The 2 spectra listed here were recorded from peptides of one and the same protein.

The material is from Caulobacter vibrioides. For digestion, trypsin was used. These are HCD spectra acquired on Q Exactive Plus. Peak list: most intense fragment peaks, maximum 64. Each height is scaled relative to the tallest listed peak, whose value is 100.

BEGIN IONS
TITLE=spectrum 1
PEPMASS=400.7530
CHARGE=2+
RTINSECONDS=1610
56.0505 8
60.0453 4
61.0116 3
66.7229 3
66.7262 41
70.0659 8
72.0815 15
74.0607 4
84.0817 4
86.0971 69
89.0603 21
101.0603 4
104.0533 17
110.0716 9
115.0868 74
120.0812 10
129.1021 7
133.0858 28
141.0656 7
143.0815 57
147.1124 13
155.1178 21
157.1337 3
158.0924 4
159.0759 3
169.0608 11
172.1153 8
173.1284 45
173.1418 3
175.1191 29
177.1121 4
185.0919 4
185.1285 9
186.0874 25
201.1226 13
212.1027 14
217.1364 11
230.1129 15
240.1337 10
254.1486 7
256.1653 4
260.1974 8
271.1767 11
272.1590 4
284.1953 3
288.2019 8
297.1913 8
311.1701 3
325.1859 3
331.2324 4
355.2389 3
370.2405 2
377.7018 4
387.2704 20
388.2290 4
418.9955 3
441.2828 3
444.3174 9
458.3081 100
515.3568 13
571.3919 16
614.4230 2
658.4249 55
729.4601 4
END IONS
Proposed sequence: AASIAVLR
Reliability: confident
Annotation: 175.1191 y1, 288.2019 y2, 387.2704 y3, 458.3081 y4, 571.3919 y5, 658.4249 y6, 729.4601 y7, 143.0815 b2, 230.1129 b3, 158.0924 y1-NH3, 271.1767 y2-NH3, 370.2405 y3-NH3, 441.2828 y4-NH3, 212.1027 b3-H2O, 325.1859 b4-H2O, 115.0868 a2, 141.0656 internal AS-H2O, 157.1337 internal IA-CO, 159.0759 internal AS, 173.1284 internal SI-CO, 185.1285 internal IA, 201.1226 internal SI, 254.1486 internal ASI-H2O, 272.1590 internal ASI, 284.1953 internal IAV, 60.0453 Imm-S, 72.0815 Imm-V, 86.0971 Imm-L/I

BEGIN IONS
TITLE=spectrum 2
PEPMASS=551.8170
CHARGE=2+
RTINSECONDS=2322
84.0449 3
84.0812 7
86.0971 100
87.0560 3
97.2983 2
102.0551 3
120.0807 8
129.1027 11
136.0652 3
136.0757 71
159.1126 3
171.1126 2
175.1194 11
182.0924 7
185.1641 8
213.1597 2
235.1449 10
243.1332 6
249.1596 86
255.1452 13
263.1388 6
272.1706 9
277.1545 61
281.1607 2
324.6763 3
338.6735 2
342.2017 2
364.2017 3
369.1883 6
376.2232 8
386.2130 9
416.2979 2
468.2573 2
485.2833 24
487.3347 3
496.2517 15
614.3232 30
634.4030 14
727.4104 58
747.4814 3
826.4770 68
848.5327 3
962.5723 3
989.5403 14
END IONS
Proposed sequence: IYVLEVNPR
Reliability: confident
Annotation: 175.1194 y1, 272.1706 y2, 386.2130 y3, 485.2833 y4, 614.3232 y5, 727.4104 y6, 826.4770 y7, 989.5403 y8, 277.1545 b2, 376.2232 b3, 255.1452 y2-NH3, 369.1883 y3-NH3, 468.2573 y4-NH3, 249.1596 a2, 185.1641 internal VL-CO, 213.1597 internal VL, 235.1449 internal YV-CO, 243.1332 internal LE, 263.1388 internal YV, 342.2017 internal VLE, 84.0449 Imm-E-H2O, 86.0971 Imm-L/I, 87.0560 Imm-N, 102.0551 Imm-E, 136.0757 Imm-Y

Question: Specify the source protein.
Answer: Carbamoyl phosphate synthase large chain (carB, Q9A4D6).

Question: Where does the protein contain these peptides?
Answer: AASIAVLR (266-273), IYVLEVNPR (854-862).

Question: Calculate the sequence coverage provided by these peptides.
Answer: 17 of its 1099 residues (2%).